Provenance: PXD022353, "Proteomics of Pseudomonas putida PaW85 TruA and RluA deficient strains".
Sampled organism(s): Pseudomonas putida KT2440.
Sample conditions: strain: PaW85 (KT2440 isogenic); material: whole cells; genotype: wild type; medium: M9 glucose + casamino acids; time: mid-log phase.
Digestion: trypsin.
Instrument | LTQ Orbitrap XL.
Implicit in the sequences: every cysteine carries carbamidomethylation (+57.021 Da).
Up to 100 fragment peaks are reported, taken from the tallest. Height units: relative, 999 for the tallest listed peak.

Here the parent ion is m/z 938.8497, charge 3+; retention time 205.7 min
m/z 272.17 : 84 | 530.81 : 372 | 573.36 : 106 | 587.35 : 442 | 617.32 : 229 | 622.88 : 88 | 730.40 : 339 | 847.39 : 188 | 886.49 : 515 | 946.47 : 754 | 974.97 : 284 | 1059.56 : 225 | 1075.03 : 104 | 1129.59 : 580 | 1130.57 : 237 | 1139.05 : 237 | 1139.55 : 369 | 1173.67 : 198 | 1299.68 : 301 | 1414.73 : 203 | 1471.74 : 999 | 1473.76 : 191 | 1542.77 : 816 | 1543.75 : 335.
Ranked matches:
* SIGHDLKPVLIVAGN(deam)GLNEGVIAELER - good
Modifications: deamidation on N15 | Monoisotopic mass: 2813.5287 Da | Matched intensity: 59% | Bonds covered: 10 of 26 | Measured neutral mass: 2813.527 Da | Order taken from the database: S1-L10, G16-L17, N18-E19, G20-V21, A23-R27
Assignments: 617.32 y5 | 730.40 y6 | 886.49 y8 | 1129.59 y10 | 1299.68 y12 | 1414.73 y13 | 1471.74 y14 | 1542.77 y15 | 530.81 b10²⁺ | 587.35 b11²⁺